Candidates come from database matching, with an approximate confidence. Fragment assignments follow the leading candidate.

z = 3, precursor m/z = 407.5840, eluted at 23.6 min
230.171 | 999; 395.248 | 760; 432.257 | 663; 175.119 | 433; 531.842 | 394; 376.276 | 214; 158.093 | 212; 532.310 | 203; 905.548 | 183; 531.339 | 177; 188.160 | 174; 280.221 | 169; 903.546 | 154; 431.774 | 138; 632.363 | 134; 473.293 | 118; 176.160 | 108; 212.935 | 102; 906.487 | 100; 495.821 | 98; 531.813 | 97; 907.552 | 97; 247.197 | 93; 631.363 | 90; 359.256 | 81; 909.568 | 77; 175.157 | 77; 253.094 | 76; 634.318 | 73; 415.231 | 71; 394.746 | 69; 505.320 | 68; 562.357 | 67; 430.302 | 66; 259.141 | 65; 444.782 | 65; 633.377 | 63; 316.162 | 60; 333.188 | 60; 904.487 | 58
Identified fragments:
230.17  tag ion
395.25  b3 2+
432.26  y4
175.12  y1
158.09  y1-NH3
473.29  b5 2+
634.32  y6
415.23  y4-NH3
259.14  y2-NH3
444.78  b4 2+
316.16  y3-NH3
333.19  y3
Match: (+229.16)-K(+229.16)SDVGTR
P(correct): 0.99
Close rivals: none in contention
PTMs: a TMT 6/10/11-plex tag on the N-terminus and a TMT 6/10/11-plex tag on K1
Calculated monoisotopic mass: 1219.7290 Da
Error: +0.9 ppm
Bond coverage: 5 of 6
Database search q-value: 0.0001
Residues the ladder does not order: S2-D3

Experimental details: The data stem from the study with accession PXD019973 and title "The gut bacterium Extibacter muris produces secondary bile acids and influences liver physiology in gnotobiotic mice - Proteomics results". Sample from Mus musculus. The sample: material: liver. Proteins were proteolysed with trypsin. Instrument for these spectra: Q Exactive HF.